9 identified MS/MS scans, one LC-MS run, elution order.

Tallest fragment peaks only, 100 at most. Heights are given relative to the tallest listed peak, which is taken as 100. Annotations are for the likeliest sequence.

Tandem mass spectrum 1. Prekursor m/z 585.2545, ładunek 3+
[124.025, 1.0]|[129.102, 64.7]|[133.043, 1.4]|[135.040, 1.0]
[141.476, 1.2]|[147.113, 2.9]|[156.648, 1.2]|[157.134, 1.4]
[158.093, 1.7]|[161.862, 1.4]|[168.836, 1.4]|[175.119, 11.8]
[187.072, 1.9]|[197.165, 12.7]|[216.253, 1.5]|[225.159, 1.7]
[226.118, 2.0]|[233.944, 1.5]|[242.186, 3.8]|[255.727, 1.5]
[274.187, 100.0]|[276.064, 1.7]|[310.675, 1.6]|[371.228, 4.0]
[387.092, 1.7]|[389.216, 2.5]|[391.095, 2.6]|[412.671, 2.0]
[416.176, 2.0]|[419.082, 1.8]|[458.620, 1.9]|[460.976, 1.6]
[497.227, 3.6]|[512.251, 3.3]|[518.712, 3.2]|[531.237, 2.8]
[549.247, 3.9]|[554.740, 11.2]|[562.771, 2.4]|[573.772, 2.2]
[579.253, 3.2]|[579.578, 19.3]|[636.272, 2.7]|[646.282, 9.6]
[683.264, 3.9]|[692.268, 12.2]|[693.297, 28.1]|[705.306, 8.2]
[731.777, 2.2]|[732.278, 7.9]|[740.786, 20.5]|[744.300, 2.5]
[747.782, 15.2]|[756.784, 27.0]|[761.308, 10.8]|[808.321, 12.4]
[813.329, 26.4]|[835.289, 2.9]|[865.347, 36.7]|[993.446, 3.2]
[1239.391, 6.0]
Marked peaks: 133.043 [immonium C(cam)]; 158.093 [y1-NH3]; 175.119 [y1]; 225.159 [b2-NH3]; 242.186 [b2]; 274.187 [y2]; 276.064 [int C[+57.0215]D]; 371.228 [b3]; 389.216 [y3]; 416.176 [int DDKG]; 497.227 [y9(2+)]; 531.237 [b9(2+)]; 549.247 [y4]; 554.740 [y10(2+)]; 579.253 [p-H2O(3+)]; 579.578 [p-NH3(3+)]; 636.272 [y5]; 646.282 [b5]; 683.264 [b12(2+)]; 692.268 [y12(2+)]; 693.297 [y6]; 731.777 [b13-H2O(2+)]; 732.278 [b13-NH3(2+)]; 740.786 [b13(2+)]; 744.300 [b6-NH3]; 747.782 [y13-H2O(2+)]; 756.784 [y13(2+)]; 761.308 [b6]; 808.321 [y7]; 813.329 [y14(2+)]; 865.347 [y8]; 993.446 [y9]
Suggested sequence: KIEC[+57.0215]DDKGDGSC[+57.0215]DVR
Confidence: near certain
Modified residues: carbamidomethylation on C4 and carbamidomethylation on C12
Precursor mass error: +0.6 ppm
Neutral mass: 1752.742 Da

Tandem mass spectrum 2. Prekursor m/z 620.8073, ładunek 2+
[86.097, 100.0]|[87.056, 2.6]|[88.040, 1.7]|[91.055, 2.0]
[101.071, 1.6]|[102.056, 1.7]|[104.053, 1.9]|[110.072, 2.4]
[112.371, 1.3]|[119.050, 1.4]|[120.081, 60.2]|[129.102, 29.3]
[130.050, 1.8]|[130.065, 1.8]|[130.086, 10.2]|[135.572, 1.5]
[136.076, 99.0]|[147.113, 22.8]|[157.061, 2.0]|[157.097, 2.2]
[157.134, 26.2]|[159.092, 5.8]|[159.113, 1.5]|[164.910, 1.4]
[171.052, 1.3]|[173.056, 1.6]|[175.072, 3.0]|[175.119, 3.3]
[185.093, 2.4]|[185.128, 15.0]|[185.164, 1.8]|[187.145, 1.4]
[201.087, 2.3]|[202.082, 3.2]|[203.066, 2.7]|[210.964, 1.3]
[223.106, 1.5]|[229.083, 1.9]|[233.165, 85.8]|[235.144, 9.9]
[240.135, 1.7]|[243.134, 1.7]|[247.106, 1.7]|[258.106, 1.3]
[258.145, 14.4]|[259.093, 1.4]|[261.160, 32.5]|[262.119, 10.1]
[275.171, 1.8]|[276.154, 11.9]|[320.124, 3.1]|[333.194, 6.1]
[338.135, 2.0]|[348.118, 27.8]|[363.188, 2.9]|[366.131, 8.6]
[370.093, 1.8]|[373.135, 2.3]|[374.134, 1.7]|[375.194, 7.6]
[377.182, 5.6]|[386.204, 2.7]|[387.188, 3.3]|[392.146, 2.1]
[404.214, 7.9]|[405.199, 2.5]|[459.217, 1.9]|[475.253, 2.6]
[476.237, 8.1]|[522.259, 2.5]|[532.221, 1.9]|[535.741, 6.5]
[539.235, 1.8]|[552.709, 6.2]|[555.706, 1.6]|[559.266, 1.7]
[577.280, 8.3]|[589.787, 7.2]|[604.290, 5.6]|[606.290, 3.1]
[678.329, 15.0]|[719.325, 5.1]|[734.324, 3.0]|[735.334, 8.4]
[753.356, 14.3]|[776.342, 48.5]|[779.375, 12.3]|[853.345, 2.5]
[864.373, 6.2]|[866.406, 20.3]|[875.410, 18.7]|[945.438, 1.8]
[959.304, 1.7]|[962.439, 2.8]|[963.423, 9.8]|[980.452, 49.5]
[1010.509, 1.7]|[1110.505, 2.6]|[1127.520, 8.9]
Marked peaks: 86.097 [immonium L/I]; 87.056 [immonium N]; 102.056 [immonium E]; 120.081 [immonium F]; 129.102 [y1-H2O]; 130.086 [y1-NH3]; 147.113 [y1]; 201.087 [int AE]; 202.082 [int NS]; 233.165 [a2]; 258.145 [y2-H2O]; 259.093 [int EE]; 261.160 [b2]; 262.119 [int FN]; 276.154 [y2]; 387.188 [y3-H2O]; 405.199 [y3]; 476.237 [y4]; 559.266 [y5-H2O]; 577.280 [y5]; 678.329 [y6]; 779.375 [y7]; 866.406 [y8]; 962.439 [y9-H2O]; 963.423 [y9-NH3]; 980.452 [y9]; 1110.505 [y10-NH3]; 1127.520 [y10]
Suggested sequence: IFNSTTTAEEK
Confidence: near certain
Modified residues: none
Precursor mass error: +1.4 ppm
Neutral mass: 1239.600 Da

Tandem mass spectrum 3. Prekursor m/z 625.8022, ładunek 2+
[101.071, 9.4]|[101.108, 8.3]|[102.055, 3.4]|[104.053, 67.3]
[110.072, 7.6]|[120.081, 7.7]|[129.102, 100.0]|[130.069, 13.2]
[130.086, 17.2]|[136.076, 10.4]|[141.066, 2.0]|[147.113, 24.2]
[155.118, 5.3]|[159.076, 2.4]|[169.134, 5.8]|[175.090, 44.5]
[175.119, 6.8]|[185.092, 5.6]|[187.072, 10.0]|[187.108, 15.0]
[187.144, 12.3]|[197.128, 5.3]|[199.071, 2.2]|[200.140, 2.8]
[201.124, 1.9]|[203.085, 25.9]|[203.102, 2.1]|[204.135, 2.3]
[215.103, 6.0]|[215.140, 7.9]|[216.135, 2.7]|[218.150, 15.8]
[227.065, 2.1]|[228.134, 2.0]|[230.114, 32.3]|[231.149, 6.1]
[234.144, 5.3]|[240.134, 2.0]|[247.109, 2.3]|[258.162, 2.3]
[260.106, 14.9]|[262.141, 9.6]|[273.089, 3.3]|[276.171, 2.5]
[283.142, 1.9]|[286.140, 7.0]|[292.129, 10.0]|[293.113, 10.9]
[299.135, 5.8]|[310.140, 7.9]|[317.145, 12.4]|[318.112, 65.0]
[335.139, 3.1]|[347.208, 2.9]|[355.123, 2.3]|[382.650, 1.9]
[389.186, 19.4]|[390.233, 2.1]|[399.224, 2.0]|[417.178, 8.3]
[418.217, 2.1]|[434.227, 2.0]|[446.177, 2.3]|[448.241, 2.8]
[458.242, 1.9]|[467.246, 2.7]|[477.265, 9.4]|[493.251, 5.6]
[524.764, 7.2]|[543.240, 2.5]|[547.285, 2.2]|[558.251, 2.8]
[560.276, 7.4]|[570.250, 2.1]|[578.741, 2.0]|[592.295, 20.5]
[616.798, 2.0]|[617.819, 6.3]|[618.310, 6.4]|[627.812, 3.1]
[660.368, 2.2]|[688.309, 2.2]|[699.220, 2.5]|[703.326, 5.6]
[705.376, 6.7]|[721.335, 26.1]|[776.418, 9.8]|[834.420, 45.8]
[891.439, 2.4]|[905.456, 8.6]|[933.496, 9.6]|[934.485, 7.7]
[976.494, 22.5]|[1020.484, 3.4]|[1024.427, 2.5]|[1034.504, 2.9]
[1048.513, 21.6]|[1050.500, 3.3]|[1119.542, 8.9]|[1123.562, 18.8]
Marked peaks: 101.108 [immonium K]; 102.055 [immonium E]; 104.053 [immonium M]; 129.102 [y1-H2O]; 130.086 [y1-NH3]; 147.113 [y1]; 159.076 [int AD-CO]; 175.090 [a2]; 187.072 [int AD]; 187.108 [int DV-CO]; 203.085 [b2]; 215.103 [int DV]; 216.135 [int SK]; 262.141 [y2]; 286.140 [int ADV]; 318.112 [b3]; 389.186 [a4]; 390.233 [y3]; 399.224 [int ADVL]; 417.178 [b4]; 458.242 [y8-H2O(2+)]; 467.246 [y8(2+)]; 477.265 [y4]; 524.764 [y9(2+)]; 560.276 [y10(2+)]; 592.295 [y5]; 616.798 [p-H2O(2+)]; 703.326 [y6-H2O]; 721.335 [y6]; 834.420 [y7]; 933.496 [y8]; 1048.513 [y9]; 1119.542 [y10]
Suggested sequence: MADVLEDSKDK
Confidence: near certain
Modified residues: none
Precursor mass error: +3.1 ppm
Neutral mass: 1249.590 Da

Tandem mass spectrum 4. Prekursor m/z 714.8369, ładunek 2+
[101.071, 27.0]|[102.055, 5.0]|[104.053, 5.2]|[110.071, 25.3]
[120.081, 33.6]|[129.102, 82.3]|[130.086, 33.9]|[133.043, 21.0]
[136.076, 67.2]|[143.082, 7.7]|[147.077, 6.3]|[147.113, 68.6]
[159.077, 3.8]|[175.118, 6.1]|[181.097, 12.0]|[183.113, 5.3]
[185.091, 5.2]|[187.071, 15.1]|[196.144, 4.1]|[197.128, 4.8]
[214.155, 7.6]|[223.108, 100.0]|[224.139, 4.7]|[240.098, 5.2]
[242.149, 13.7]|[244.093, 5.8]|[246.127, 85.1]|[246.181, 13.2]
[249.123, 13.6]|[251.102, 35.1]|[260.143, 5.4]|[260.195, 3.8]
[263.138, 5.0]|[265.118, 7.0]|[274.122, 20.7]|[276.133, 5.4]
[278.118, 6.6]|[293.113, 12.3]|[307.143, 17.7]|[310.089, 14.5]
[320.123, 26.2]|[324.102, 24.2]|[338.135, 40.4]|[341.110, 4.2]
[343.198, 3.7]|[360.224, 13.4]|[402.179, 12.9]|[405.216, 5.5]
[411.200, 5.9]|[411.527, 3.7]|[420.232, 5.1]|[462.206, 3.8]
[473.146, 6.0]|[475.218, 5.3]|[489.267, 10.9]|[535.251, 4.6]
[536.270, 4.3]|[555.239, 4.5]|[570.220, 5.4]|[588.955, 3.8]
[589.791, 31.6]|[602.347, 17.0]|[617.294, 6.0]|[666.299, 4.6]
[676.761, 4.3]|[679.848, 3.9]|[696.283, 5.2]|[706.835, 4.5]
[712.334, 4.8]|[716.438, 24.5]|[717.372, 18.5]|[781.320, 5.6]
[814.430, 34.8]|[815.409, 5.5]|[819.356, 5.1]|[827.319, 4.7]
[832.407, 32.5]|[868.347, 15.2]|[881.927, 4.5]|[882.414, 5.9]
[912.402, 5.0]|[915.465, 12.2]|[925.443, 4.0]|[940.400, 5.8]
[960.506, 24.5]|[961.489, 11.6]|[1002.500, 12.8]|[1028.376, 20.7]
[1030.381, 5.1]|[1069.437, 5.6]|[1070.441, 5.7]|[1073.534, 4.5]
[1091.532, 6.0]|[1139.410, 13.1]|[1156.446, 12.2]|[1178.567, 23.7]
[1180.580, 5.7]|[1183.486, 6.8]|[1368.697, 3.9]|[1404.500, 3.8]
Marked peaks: 102.055 [immonium E]; 104.053 [immonium M]; 129.102 [y1-H2O]; 130.086 [y1-NH3]; 136.076 [immonium Y]; 147.113 [y1]; 223.108 [a2]; 244.093 [int EN]; 246.181 [y2]; 251.102 [b2]; 260.143 [int MK]; 320.123 [b3-H2O]; 338.135 [b3]; 343.198 [y3-NH3]; 360.224 [y3]; 489.267 [y4]; 589.791 [y10(2+)]; 602.347 [y5]; 717.372 [y6]; 827.319 [b7]; 832.407 [y7]; 940.400 [b8]; 960.506 [y8]; 1069.437 [b9]; 1070.441 [b9 M+1]; 1073.534 [y9-H2O]; 1091.532 [y9]; 1178.567 [y10]; 1183.486 [b10]
Suggested sequence: SYSMKDDLENVK
Confidence: near certain
Modified residues: none
Precursor mass error: -0.7 ppm
Neutral mass: 1427.659 Da

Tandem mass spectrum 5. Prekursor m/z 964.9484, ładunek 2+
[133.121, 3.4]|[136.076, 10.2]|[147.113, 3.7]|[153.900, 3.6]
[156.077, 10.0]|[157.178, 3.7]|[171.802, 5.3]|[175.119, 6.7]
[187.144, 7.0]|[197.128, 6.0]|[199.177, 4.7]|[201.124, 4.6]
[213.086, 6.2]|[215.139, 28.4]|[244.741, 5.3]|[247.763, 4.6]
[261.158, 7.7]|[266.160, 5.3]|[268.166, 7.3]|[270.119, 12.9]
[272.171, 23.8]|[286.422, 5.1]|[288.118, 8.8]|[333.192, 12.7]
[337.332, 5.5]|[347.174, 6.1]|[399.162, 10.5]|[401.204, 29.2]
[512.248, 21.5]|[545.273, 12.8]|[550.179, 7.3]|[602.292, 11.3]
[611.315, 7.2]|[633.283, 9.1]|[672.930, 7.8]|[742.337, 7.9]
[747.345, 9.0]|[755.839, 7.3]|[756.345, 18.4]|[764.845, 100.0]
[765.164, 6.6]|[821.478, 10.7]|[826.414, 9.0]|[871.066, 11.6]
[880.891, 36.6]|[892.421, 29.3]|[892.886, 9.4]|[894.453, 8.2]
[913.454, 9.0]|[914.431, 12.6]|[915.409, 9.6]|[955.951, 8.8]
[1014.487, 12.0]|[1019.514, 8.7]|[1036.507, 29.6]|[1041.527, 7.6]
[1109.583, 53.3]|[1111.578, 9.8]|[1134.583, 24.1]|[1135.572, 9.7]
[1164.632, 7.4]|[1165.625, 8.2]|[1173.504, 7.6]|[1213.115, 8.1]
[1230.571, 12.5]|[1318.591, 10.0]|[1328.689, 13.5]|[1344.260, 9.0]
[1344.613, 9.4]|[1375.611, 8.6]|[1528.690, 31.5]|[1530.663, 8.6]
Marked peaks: 156.077 [y1]; 187.144 [a2]; 197.128 [b2-H2O]; 213.086 [int DP]; 215.139 [b2]; 268.166 [b3-H2O]; 270.119 [y2]; 288.118 [int TAD]; 399.162 [y3]; 401.204 [b4]; 512.248 [y4]; 611.315 [y5]; 755.839 [y15-H2O(2+)]; 764.845 [y15(2+)]; 826.414 [y7]; 915.409 [b10]; 955.951 [p-H2O(2+)]; 1014.487 [y9]; 1230.571 [y11]; 1318.591 [b14]; 1528.690 [y15]
Suggested sequence: LTADPGGSSETSSQVLENH
Confidence: near certain
Modified residues: none
Precursor mass error: +3.3 ppm
Neutral mass: 1927.882 Da

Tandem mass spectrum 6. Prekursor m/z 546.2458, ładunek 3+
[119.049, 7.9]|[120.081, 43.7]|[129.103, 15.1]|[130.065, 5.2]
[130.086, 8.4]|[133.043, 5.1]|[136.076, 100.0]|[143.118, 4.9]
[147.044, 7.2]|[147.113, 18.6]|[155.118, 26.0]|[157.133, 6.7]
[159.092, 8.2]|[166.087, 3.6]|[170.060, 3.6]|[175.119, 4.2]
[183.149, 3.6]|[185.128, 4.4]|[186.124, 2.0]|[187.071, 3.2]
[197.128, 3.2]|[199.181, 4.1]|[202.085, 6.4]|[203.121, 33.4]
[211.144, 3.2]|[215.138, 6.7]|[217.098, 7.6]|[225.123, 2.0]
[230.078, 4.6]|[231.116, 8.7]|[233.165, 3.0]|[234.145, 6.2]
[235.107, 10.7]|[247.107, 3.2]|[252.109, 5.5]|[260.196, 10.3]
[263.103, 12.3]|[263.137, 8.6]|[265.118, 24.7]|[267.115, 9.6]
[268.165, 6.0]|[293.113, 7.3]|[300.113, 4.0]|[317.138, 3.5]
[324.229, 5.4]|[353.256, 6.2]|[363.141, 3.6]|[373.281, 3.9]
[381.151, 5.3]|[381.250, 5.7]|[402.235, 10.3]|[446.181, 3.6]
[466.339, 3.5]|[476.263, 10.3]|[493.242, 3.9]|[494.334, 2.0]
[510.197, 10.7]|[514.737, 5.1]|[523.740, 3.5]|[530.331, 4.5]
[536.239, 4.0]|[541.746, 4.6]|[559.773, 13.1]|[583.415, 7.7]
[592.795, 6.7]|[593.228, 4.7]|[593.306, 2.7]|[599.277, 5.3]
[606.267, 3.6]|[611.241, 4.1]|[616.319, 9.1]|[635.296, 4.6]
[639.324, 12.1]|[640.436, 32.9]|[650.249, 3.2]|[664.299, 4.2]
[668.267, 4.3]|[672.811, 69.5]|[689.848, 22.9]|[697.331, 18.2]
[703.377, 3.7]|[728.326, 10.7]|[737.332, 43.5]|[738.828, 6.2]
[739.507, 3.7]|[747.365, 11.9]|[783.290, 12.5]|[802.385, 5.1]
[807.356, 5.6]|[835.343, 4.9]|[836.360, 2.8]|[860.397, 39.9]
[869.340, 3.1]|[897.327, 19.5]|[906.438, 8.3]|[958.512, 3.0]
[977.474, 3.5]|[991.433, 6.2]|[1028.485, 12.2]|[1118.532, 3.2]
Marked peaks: 120.081 [immonium F]; 133.043 [immonium C(cam)]; 136.076 [immonium Y]; 166.087 [y1]; 263.137 [y2]; 265.118 [a2]; 293.113 [b2]; 446.181 [int EC[+57.0215]R]; 476.263 [y4]; 514.737 [y8(2+)]; 592.795 [y9(2+)]; 639.324 [y5]; 664.299 [y10-NH3(2+)]; 672.811 [y10(2+)]; 728.326 [y11-H2O(2+)]; 737.332 [y11(2+)]; 802.385 [y6]; 835.343 [b6]; 1028.485 [y8]
Suggested sequence: YEC[+57.0215]RPEYYGRPF
Confidence: near certain
Modified residues: carbamidomethylation on C3
Precursor mass error: +1.0 ppm
Neutral mass: 1635.716 Da

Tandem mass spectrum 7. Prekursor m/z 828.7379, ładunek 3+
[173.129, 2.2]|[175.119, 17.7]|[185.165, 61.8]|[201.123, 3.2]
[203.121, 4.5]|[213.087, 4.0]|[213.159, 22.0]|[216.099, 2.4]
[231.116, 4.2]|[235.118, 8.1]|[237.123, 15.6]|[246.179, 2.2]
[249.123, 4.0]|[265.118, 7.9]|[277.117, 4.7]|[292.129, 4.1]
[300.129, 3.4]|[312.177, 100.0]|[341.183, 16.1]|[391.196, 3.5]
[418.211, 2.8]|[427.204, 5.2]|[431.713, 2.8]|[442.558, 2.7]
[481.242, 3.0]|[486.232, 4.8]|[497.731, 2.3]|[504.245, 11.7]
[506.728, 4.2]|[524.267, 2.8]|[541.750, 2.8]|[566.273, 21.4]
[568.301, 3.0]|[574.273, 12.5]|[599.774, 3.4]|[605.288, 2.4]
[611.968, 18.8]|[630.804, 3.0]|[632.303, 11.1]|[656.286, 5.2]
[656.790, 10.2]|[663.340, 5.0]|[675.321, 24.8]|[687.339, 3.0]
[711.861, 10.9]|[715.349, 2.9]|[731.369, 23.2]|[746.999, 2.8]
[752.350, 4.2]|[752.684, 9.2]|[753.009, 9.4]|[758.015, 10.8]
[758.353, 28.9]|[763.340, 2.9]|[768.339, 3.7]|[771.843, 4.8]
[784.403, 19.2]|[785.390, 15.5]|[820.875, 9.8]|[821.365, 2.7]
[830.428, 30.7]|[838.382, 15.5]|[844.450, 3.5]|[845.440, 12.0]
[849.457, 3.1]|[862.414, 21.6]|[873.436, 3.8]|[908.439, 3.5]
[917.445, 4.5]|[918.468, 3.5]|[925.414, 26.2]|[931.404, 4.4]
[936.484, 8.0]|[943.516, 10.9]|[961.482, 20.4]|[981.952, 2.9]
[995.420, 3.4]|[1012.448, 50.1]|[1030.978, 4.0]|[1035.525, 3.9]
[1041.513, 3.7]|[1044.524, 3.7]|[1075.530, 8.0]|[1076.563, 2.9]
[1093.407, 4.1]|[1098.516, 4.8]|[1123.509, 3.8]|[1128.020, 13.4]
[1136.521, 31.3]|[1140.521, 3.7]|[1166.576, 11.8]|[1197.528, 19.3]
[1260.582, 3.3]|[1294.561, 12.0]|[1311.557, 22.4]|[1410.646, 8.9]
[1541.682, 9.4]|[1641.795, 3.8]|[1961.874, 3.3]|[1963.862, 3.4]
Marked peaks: 175.119 [y1]; 185.165 [a2]; 203.121 [int VM-CO]; 213.087 [int PD]; 213.159 [b2]; 216.099 [int QS]; 231.116 [int VM]; 237.123 [int YT-CO]; 249.123 [int TF]; 265.118 [int YT]; 292.129 [int YQ]; 300.129 [int NGQ]; 312.177 [y2]; 341.183 [int PDK]; 391.196 [int YQV]; 427.204 [y3]; 504.245 [int PDKY]; 506.728 [y8(2+)]; 574.273 [y4]; 632.303 [int PDKYQ]; 656.286 [y11(2+)]; 675.321 [y5]; 731.369 [int PDKYQV]; 758.015 [y19(3+)]; 820.875 [y14(2+)]; 821.365 [y6-NH3]; 838.382 [y6]; 844.450 [b7]; 925.414 [y7]; 943.516 [b8]; 995.420 [y8-NH3]; 1012.448 [y8]; 1128.020 [y19-NH3(2+)]; 1136.521 [y19(2+)]; 1197.528 [y10]; 1311.557 [y11]; 1410.646 [y12]; 1541.682 [y13]
Suggested sequence: VLPDKYQVMVNGQSSYTFDHR
Confidence: near certain
Modified residues: none
Precursor mass error: +0.6 ppm
Neutral mass: 2483.192 Da

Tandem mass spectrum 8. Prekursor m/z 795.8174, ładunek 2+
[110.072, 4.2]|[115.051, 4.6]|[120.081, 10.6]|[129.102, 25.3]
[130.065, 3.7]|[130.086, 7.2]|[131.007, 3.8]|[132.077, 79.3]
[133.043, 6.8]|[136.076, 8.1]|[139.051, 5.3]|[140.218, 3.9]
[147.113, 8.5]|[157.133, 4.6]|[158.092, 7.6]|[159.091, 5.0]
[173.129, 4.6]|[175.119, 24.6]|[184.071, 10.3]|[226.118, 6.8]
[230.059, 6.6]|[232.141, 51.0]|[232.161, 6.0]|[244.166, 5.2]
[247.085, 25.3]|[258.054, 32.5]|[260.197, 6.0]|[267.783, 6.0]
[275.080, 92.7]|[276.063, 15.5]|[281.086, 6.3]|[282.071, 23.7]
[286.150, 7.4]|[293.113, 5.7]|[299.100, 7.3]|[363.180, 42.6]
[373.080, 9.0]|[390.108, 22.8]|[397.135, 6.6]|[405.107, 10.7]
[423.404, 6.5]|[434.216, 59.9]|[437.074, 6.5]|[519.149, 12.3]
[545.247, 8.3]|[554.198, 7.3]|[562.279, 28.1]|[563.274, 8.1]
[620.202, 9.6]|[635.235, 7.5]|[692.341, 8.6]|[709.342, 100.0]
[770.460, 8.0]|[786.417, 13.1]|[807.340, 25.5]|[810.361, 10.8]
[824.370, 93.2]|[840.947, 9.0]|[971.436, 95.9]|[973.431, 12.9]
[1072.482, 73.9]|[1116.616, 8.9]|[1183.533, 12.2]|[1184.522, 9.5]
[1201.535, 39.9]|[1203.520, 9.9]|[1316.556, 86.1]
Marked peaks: 120.081 [immonium F]; 133.043 [immonium C(cam)]; 158.092 [y1-NH3]; 175.119 [y1]; 232.141 [y2]; 247.085 [a2]; 258.054 [b2-NH3]; 275.080 [b2]; 276.063 [int C[+57.0215]D]; 363.180 [y3]; 373.080 [b3-NH3]; 390.108 [b3]; 405.107 [int C[+57.0215]DE]; 434.216 [y4]; 519.149 [b4]; 545.247 [y5-NH3]; 562.279 [y5]; 620.202 [b5]; 709.342 [y6]; 807.340 [y7-NH3]; 824.370 [y7]; 971.436 [y8]; 1072.482 [y9]; 1183.533 [y10-H2O]; 1201.535 [y10]; 1316.556 [y11]
Suggested sequence: NC[+57.0215]DETFDFQAMGR
Confidence: near certain
Modified residues: carbamidomethylation on C2
Precursor mass error: -2.3 ppm
Neutral mass: 1589.620 Da

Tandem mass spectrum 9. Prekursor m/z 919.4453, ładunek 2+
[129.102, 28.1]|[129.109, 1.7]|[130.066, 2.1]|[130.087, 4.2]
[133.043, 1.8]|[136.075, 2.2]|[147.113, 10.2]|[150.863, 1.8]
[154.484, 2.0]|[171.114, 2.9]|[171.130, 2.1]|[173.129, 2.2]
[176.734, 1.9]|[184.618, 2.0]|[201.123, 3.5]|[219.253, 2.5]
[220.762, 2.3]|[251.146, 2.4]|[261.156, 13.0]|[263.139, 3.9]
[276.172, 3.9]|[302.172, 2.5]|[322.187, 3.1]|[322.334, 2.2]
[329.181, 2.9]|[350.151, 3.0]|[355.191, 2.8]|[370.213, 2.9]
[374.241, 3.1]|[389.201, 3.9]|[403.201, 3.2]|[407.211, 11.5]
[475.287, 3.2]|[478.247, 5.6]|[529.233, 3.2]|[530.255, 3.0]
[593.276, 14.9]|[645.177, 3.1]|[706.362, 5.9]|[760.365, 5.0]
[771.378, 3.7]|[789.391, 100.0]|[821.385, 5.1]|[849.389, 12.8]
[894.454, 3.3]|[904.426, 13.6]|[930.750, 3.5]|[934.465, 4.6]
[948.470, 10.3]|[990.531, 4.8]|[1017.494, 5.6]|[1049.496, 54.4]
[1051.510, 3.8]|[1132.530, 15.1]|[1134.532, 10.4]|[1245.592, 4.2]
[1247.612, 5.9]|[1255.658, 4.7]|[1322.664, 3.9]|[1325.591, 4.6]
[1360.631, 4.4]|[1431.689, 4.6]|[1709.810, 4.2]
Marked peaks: 129.102 [y1-H2O]; 130.087 [y1-NH3]; 133.043 [immonium C(cam)]; 147.113 [y1]; 261.156 [y2]; 276.172 [b2]; 329.181 [int TLN]; 350.151 [int FMA]; 374.241 [y3]; 389.201 [b3-H2O]; 407.211 [b3]; 475.287 [y4]; 478.247 [b4]; 593.276 [b5]; 706.362 [b6]; 771.378 [y7-H2O]; 789.391 [y7]; 821.385 [b7]; 904.426 [y8]; 934.465 [b8]; 1017.494 [y9]; 1049.496 [b9]; 1132.530 [y10]; 1245.592 [y11]; 1360.631 [y12]; 1431.689 [y13]; 1709.810 [y15]
Suggested sequence: KFMADIDLDPGC[+57.0215]TLNK
Confidence: near certain
Modified residues: carbamidomethylation on C12
Precursor mass error: +0.6 ppm
Neutral mass: 1836.876 Da

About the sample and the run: The origin of the sample is Homo sapiens. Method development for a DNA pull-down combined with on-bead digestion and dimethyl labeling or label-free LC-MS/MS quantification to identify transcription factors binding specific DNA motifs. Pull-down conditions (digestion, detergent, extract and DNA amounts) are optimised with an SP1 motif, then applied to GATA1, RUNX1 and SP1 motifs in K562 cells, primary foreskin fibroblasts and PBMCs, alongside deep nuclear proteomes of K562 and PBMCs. Sample conditions: material: peripheral blood mononuclear cell nuclear extract; treatment: none (nuclear proteome); extract: nuclear extract, FASP digest; method: label-free, SAX fractionation; fraction: SAX pH 8. Fragmentation: HCD.